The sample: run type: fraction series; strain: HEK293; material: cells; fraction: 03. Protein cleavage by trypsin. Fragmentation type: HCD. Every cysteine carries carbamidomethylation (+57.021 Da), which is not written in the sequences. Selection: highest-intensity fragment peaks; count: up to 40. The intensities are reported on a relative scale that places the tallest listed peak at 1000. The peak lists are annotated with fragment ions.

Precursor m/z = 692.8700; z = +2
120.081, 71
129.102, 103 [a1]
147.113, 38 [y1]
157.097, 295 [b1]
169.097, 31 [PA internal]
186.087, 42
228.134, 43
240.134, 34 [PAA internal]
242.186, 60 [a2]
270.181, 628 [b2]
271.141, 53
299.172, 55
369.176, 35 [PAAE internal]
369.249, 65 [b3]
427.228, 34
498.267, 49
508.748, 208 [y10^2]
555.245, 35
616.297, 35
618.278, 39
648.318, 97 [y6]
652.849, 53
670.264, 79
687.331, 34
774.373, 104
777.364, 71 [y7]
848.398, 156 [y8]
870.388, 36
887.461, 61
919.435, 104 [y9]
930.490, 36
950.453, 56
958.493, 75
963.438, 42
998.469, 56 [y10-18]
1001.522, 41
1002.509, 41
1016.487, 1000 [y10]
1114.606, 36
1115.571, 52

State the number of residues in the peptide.
Number of residues: 13.

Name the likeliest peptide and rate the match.
[Carbamyl]-LLVPAAEGEDSLK (confidence 99%)

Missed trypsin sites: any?
None were missed.

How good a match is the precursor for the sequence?
The theoretical value, m/z 692.8696, yields a relative error of +0.6 ppm.

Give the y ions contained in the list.
y1, y6, y7, y8, y9 and y10.